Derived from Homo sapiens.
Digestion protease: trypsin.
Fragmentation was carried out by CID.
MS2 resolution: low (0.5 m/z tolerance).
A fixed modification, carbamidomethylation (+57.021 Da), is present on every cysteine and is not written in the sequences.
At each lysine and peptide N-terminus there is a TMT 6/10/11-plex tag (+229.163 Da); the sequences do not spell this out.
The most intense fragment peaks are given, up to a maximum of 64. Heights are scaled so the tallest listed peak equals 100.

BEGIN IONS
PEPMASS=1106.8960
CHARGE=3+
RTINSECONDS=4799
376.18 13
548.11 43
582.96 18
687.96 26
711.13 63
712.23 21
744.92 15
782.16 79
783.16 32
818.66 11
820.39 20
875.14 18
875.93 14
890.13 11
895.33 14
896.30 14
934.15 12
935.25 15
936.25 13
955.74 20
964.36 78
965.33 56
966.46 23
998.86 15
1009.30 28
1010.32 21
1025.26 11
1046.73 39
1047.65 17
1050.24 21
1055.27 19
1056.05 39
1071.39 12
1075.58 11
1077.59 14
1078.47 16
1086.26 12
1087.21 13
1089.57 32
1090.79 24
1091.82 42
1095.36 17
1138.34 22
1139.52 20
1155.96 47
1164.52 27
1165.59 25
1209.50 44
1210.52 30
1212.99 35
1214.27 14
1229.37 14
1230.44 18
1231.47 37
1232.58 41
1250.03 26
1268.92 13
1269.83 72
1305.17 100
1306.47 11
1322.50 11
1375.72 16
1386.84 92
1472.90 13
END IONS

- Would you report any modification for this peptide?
  No.

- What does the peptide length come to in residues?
  A total of 28 residues.

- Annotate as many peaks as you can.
  m/z 376.18: y3 +NSR
m/z 548.11: y5 +GD
m/z 711.13: y6 +Y
m/z 782.16: y7 +A
m/z 895.33: y8 +I
m/z 1009.30: y9 +N
m/z 1138.34: y10 +E
m/z 1209.50: y11 +A
m/z 1322.50: y12 +I
m/z 1078.47: y19²⁺
m/z 1250.03: y22²⁺ +SQE
m/z 820.39: b6
m/z 1164.52: b9 +SQE
m/z 582.96: b9²⁺
m/z 687.96: b11²⁺ +PI
m/z 998.86: b16²⁺
m/z 1056.05: b17²⁺ +I
m/z 1155.96: b19²⁺ +AE
m/z 1212.99: b20²⁺ +N
m/z 1268.92: b21²⁺ +I
m/z 1305.17: b22²⁺ +A
m/z 1375.72: y25-H2O²⁺
m/z 712.23: y6 iso1
m/z 783.16: y7 iso1
m/z 1010.32: y9 iso1
m/z 1139.52: y10 iso1
m/z 1165.59: b9 iso1
m/z 1210.52: y11 iso1

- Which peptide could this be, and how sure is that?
  AHLGIVSQEPILFDCSIAENIAYGDNSR
Confidence: 99%
Could also be: none close

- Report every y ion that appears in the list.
  y3, y5, y6, y7, y8, y9, y10, y11, y12, y19 and y22.

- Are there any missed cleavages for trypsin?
  It has none.

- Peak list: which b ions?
  b6, b9, b11, b16, b17, b19, b20, b21 and b22.